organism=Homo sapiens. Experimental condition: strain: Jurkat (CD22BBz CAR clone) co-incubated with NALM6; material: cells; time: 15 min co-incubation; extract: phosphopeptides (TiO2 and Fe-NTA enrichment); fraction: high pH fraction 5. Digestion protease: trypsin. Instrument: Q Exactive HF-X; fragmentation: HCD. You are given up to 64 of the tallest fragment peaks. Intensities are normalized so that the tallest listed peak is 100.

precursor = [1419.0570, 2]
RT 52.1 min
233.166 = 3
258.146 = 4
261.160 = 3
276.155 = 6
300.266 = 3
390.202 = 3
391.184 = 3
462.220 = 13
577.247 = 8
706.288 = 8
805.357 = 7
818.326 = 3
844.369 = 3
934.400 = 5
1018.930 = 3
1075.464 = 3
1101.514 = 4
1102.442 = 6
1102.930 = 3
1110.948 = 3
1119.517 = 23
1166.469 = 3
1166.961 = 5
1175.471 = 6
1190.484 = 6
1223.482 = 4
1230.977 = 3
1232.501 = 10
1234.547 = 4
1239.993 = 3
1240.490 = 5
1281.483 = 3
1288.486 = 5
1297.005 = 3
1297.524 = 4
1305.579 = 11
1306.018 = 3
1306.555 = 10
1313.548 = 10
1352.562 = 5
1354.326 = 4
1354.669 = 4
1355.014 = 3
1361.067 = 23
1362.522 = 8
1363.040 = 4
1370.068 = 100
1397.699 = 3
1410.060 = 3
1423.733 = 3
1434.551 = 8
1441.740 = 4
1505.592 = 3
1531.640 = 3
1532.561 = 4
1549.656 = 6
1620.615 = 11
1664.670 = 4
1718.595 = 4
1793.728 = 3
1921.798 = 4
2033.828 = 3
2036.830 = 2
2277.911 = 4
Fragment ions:
- 276.155: y2 +EK
- 391.184: y3 +D
- 462.220: y4 +A
- 577.247: y5 +D
- 706.288: y6 +E
- 805.357: y7 +V
- 934.400: y8 +E
- 1119.517: y10 +GK
- 1234.547: y11 +D
- 1305.579: y12 +A
- 1549.656: y14 +ED
- 1664.670: y15 +D
- 1793.728: y16 +E
- 1921.798: y17 +K
- 2036.830: y18 +D
- 1018.930: y18^2
- 1362.522: y23^2
- 261.160: b2 +LF
- 390.202: b3 +E
- 1718.595: b14
- 1281.483: b22^2
- 258.146: y2-H2O
- 1101.514: y10-H2O
- 1531.640: y14-H2O
- 1110.948: y20-H3PO4^2
- 1175.471: y21-H3PO4^2
- 1239.993: y22-H3PO4^2
- 818.326: b7-H3PO4
- 1075.464: b9-H3PO4
- 1190.484: b10-H3PO4
- 1434.551: b12-H3PO4
- 1505.592: b13-H3PO4
- 1620.615: b14-H3PO4
- 2033.828: b18-H3PO4
- 2277.911: b20-H3PO4
- 1232.501: b22-H3PO4^2
- 1297.005: b23-H3PO4^2
- 233.166: a2
- 1370.068: precursor-H3PO4^2
- 1410.060: precursor-H2O^2
- 1240.490: y22-H3PO4^2 M+1
Likeliest peptide: LFEES(ph)DDKEDEDADGKEVEDADEK
ID confidence: 99%
PTMs: phosphorylation on S5 | Calculated monoisotopic mass: 2836.0971 Da | Matched intensity: 73% | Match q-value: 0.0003 | From protein: 17S U2 SnRNP complex component HTATSF1 (HTATSF1, O43719) | Position in protein: 672-695 | Stretches of unproven order: E4-D6, E11-D12, G15-K16, E23-K24